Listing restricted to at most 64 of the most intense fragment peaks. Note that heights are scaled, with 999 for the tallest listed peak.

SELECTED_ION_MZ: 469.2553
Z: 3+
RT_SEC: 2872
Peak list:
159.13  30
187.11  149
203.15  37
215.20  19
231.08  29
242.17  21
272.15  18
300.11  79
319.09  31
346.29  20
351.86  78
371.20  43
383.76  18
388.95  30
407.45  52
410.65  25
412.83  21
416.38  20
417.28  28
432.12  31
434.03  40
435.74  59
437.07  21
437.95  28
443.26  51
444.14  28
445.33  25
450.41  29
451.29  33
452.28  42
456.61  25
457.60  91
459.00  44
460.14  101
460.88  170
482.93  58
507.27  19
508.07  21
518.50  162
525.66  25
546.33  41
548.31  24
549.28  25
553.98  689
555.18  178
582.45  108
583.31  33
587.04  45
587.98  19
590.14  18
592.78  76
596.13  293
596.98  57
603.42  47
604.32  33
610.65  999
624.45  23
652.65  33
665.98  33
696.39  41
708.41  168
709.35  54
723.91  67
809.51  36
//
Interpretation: GEIAAFDIKDAAGK (99%)
Modifications: none
Matched intensity: 47%
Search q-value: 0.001
Order not shown by the fragments: G1-E2, F6-D7, I8-K14
Fragment matches:
- a2+, 159.13
- b2+, 187.11
- b3+, 300.11
- y7++, 351.86
- b4+, 371.20
- y5-H2O+, 443.26
- y9++, 482.93
- y10++, 518.50
- y11++, 553.98
- y12++, 610.65

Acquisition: Conditions of this sample: organism: Azotobacter chroococcum; strain: NCIMB 8003; material: cells. Cleavage enzyme: trypsin. Setup: Orbitrap Fusion, CID. Fragment tolerance: 0.5 m/z.